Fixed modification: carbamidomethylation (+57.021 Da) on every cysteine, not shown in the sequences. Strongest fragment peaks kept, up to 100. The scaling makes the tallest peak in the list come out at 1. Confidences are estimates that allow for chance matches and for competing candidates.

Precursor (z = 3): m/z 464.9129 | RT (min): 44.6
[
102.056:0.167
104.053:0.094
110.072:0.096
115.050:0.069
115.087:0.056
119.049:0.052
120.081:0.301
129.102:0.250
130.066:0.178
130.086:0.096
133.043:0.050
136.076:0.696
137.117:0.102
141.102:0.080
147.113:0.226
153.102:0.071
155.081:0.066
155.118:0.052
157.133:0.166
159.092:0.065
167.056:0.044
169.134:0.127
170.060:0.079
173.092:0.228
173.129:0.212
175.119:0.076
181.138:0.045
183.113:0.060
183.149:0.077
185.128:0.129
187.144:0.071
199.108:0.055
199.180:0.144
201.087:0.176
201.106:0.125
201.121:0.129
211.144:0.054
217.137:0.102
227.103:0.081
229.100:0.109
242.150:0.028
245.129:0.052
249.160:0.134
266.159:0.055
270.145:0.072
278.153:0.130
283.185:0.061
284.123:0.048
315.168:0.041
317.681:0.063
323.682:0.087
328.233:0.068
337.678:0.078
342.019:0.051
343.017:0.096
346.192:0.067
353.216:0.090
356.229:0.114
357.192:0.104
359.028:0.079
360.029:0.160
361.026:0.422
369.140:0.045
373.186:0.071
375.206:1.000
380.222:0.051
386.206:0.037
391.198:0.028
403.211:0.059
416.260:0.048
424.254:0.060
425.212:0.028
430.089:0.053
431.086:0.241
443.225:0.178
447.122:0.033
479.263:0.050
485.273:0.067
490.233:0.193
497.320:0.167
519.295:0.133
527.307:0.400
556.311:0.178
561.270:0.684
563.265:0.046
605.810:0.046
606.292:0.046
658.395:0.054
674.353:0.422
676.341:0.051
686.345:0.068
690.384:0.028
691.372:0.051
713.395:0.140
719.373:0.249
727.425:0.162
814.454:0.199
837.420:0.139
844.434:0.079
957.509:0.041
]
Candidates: {"(carb)-AAEKLYLADPMK": "firm"}
Modified residues: carbamylation on the N-terminus
Molecular formula: C62H101N15O19S
Calculated monoisotopic mass: 1391.7119 Da
Mass error: +3.6 ppm
Source protein: Signal recognition particle 9 kDa protein (SRP9, P49458)
Residues: 13-24
Protein's organism: Homo sapiens
Order not shown by the fragments: A2-K4
Peak annotations:
147.11	y1
278.15	y2
375.21	y3
490.23	y4
561.27	y5
674.35	y6
337.68	y6(2+)
837.42	y7
115.05	b1
443.23	b4
556.31	b5
719.37	b6
129.10	y1-18
130.09	y1-17
425.21	b4-18
270.15	b5-17(2+)
691.37	a6
284.12	int. ADP
102.06	imm(E)
104.05	imm(M)
136.08	imm(Y)

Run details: Sampled organism(s): Homo sapiens. Conditions of this sample: extract: diGly (K-epsilon-GG) ubiquitin remnant enrichment; method: triplex SILAC (light/medium/heavy), basic reversed-phase fractionation, Q Exactive; silac mix: light DMSO, medium lenalidomide 1 uM, heavy lenalidomide 10 uM; fraction: 2. Peptides were generated by digestion with trypsin. Fragmented by HCD.